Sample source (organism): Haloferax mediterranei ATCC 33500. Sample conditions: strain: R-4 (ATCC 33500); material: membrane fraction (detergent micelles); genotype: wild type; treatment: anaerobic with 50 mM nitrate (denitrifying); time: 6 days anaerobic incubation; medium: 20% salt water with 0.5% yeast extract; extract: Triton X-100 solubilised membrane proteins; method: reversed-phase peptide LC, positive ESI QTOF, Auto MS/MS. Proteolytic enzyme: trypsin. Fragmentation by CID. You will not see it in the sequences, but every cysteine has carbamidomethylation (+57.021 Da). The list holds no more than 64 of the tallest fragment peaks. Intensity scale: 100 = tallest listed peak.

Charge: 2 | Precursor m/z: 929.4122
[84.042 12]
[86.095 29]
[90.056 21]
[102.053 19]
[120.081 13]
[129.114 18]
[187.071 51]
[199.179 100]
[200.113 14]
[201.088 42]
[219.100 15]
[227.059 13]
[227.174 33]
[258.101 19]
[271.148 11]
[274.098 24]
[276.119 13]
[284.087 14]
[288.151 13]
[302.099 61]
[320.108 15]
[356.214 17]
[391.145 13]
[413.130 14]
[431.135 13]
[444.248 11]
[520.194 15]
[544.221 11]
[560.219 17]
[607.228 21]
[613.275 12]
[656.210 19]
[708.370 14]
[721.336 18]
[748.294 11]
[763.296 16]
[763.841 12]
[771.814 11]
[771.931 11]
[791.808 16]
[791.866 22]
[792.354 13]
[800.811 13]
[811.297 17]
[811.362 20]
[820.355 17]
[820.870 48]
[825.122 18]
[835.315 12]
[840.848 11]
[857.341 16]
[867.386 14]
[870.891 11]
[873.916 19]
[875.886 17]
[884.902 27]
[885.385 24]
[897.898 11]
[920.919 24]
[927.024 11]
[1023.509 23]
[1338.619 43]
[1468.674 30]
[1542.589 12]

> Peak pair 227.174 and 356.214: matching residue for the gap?
They sit 129.040 apart, and that matches glutamate (E) (residue mass 129.043).

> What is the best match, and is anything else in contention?
LLEAGDHWTSDIEDGEA, firm

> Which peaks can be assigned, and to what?
86.10: Imm-L/I, 90.06: y(1), 199.18: a(2), 201.09: y(2)-18, 219.10: y(2), 227.17: b(2), 276.12: y(3), 284.09: int. EDG-18, 302.10: int. EDG, 356.21: b(3), 391.15: y(4), 520.19: y(5), 613.28: b(11)(2+), 748.29: y(7), 791.87: b(14)(2+), 811.36: b(15)-18(2+), 820.36: b(15)(2+), 835.32: y(8), 875.89: b(16)-18(2+), 884.90: b(16)(2+), 1023.51: b(9), 1338.62: b(12)

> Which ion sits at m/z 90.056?
m/z 90.056 is labelled y(1), which refers to the last residue (A), charge 1+.